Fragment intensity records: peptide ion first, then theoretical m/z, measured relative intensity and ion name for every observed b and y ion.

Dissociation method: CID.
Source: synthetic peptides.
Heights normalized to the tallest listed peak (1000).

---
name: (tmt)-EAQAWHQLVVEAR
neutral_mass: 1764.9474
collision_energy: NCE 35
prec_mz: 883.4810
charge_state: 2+
mzs: [246.156, 343.713, 359.213, 375.199, 430.250, 474.267, 476.272, 476.746, 540.775, 558.308, 569.312, 573.336, 597.317, 604.830, 629.346, 646.851, 686.420, 696.385, 704.378, 760.907, 796.425, 814.478, 815.425, 951.537, 952.484, 1080.542, 1137.616, 1193.626, 1208.653, 1292.695, 1336.712, 1391.763, 1407.749, 1520.806, 1591.843]
intensities: [22, 34, 382, 67, 259, 135, 67, 34, 472, 629, 22, 202, 584, 11, 730, 663, 326, 247, 202, 157, 169, 551, 730, 1000, 719, 427, 764, 247, 573, 236, 281, 259, 427, 427, 247]
annotation: ["y2+", "y6++", "b1+", "y3+", "b2+", "y4+", "y8++", "b6++", "b7++", "b3+", "y9++", "y5+", "b8++", "y10++", "b4+", "b9++", "y6+", "b10++", "y12++", "b11++", "b12++", "y7+", "b5+", "y8+", "b6+", "b7+", "y9+", "b8+", "y10+", "b9+", "y11+", "b10+", "y12+", "b11+", "b12+"]

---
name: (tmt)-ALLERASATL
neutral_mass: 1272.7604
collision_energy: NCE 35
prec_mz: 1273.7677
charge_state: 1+
mzs: [414.291, 527.375, 618.357, 656.418, 747.400, 812.519, 860.484, 883.556, 970.588, 973.568, 1041.625, 1142.673]
intensities: [280, 290, 850, 490, 70, 650, 100, 210, 180, 170, 270, 1000]
annotation: ["b2+", "b3+", "y6+", "b4+", "y7+", "b5+", "y8+", "b6+", "b7+", "y9+", "b8+", "b9+"]

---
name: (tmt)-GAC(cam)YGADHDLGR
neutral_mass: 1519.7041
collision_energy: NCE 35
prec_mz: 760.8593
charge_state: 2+
mzs: [287.192, 345.224, 358.229, 460.251, 518.259, 531.237, 588.751, 597.310, 645.293, 673.803, 681.323, 712.337, 738.344, 783.374, 809.381, 840.396, 924.408, 1003.459, 1061.467, 1163.490, 1176.494, 1234.527, 1346.600]
intensities: [20, 430, 30, 30, 60, 30, 210, 790, 30, 40, 50, 30, 50, 10, 60, 50, 1000, 40, 30, 30, 360, 10, 30]
annotation: ["b1+", "y3+", "b2+", "y4+", "b3+", "b8++", "b9++", "y5+", "b10++", "b11++", "b4+", "y6+", "b5+", "y7+", "b6+", "y8+", "b7+", "y9+", "b8+", "y10+", "b9+", "y11+", "b11+"]

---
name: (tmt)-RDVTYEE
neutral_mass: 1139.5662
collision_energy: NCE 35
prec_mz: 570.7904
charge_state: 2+
mzs: [277.103, 351.211, 386.271, 432.742, 440.166, 497.264, 501.298, 541.214, 600.367, 640.282, 701.414, 864.478, 993.520]
intensities: [20, 40, 20, 180, 60, 1000, 210, 40, 30, 50, 30, 50, 50]
annotation: ["y2+", "b4++", "b1+", "b5++", "y3+", "b6++", "b2+", "y4+", "b3+", "y5+", "b4+", "b5+", "b6+"]

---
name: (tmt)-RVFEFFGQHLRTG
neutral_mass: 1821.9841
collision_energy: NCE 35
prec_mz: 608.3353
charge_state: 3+
mzs: [193.639, 243.174, 292.169, 316.708, 333.188, 356.198, 381.229, 384.709, 386.271, 446.272, 454.763, 458.243, 485.340, 528.297, 531.778, 556.808, 583.331, 596.299, 620.837, 632.408, 669.833, 689.367, 711.390, 719.367, 745.909, 761.451, 768.411, 823.959, 874.483, 908.519, 915.480, 1055.588, 1062.548, 1112.609, 1191.591, 1240.668, 1338.659]
intensities: [51, 51, 169, 102, 169, 51, 797, 153, 102, 492, 339, 220, 102, 559, 203, 627, 1000, 288, 932, 102, 34, 729, 271, 51, 305, 254, 746, 85, 51, 186, 305, 51, 220, 68, 17, 102, 17]
annotation: ["b1++", "b2++", "y5++", "b3++", "y3+", "y6++", "b4++", "y7++", "b1+", "y4+", "b5++", "y8++", "b2+", "b6++", "y9++", "b7++", "y5+", "y10++", "b8++", "b3+", "y11++", "b9++", "y6+", "y12++", "b10++", "b4+", "y7+", "b11++", "b12++", "b5+", "y8+", "b6+", "y9+", "b7+", "y10+", "b8+", "y11+"]

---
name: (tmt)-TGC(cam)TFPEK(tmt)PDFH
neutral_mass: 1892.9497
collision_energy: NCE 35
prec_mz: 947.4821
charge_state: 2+
mzs: [303.145, 331.218, 515.225, 548.270, 549.793, 649.318, 673.851, 690.373, 796.386, 869.947, 872.483, 893.439, 1001.525, 1022.481, 1098.578, 1245.646, 1379.739, 1591.819, 1738.887]
intensities: [10, 10, 40, 20, 10, 40, 10, 100, 1000, 140, 70, 30, 10, 60, 110, 20, 50, 20, 30]
annotation: ["y2+", "b1+", "y4+", "b3+", "y7++", "b4+", "y9++", "b8++", "b5+", "b11++", "y5+", "b6+", "y6+", "b7+", "y7+", "y8+", "b8+", "b10+", "b11+"]

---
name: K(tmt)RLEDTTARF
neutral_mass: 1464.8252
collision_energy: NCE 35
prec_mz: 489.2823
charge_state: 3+
mzs: [166.086, 257.687, 322.187, 378.750, 393.224, 436.264, 537.311, 572.830, 595.320, 650.880, 710.347]
intensities: [32, 65, 32, 129, 65, 1000, 97, 161, 355, 32, 97]
annotation: ["y1+", "b2++", "y2+", "b4++", "y3+", "b5++", "b7++", "b8++", "y5+", "b9++", "y6+"]

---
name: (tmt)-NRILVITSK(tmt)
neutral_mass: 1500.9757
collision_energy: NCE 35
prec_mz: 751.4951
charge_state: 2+
mzs: [344.213, 363.745, 376.276, 413.279, 445.300, 463.308, 469.821, 500.314, 501.842, 520.345, 563.861, 564.355, 579.892, 613.398, 677.440, 726.482, 776.508, 825.551, 889.592, 938.635, 1002.676, 1039.682, 1126.715, 1158.777]
intensities: [150, 10, 620, 20, 40, 500, 30, 510, 10, 80, 100, 1000, 220, 180, 830, 280, 400, 460, 510, 540, 990, 220, 290, 70]
annotation: ["b1+", "b4++", "y1+", "b5++", "y6++", "y2+", "b6++", "b2+", "y7++", "b7++", "b8++", "y3+", "y8++", "b3+", "y4+", "b4+", "y5+", "b5+", "y6+", "b6+", "y7+", "b7+", "b8+", "y8+"]

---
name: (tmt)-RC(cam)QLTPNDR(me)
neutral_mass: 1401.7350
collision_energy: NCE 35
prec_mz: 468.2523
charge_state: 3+
mzs: [189.135, 193.639, 258.132, 273.655, 304.162, 308.656, 337.684, 365.198, 386.271, 394.226, 418.204, 429.227, 444.750, 493.276, 509.243, 515.257, 546.302, 550.298, 607.811, 616.305, 674.361, 729.389, 787.445, 888.492]
intensities: [290, 20, 40, 50, 80, 10, 80, 10, 30, 30, 40, 40, 170, 10, 10, 300, 50, 130, 1000, 190, 10, 30, 10, 20]
annotation: ["y1+", "b1++", "y4++", "b2++", "y2+", "y5++", "b3++", "y6++", "b1+", "b4++", "y3+", "y7++", "b5++", "b6++", "y8++", "y4+", "b2+", "b7++", "b8++", "y5+", "b3+", "y6+", "b4+", "b5+"]

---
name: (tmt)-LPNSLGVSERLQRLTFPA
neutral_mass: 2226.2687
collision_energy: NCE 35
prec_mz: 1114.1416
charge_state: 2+
mzs: [343.254, 440.307, 554.350, 615.851, 641.382, 641.869, 659.367, 698.411, 704.409, 708.902, 737.412, 754.466, 762.441, 793.954, 811.488, 832.468, 837.470, 840.491, 894.492, 897.033, 910.556, 943.018, 945.552, 947.557, 997.588, 1021.091, 1069.618, 1101.653, 1126.631, 1230.695, 1282.732, 1317.727, 1395.816, 1416.796, 1473.817, 1523.874, 1586.901, 1885.029]
intensities: [172, 11, 75, 11, 151, 21, 21, 43, 75, 32, 54, 161, 97, 65, 194, 269, 129, 269, 43, 43, 226, 613, 140, 204, 97, 591, 1000, 215, 204, 32, 129, 43, 65, 54, 75, 43, 32, 97]
annotation: ["b1+", "b2+", "b3+", "y10++", "b4+", "b10++", "y11++", "b11++", "y6+", "y12++", "y13++", "b5+", "b12++", "y14++", "b6+", "y7+", "y15++", "b13++", "y16++", "b14++", "b7+", "y17++", "y8+", "b15++", "b8+", "b16++", "b17++", "y9+", "b9+", "y10+", "b10+", "y11+", "b11+", "y12+", "y13+", "b12+", "y14+", "y17+"]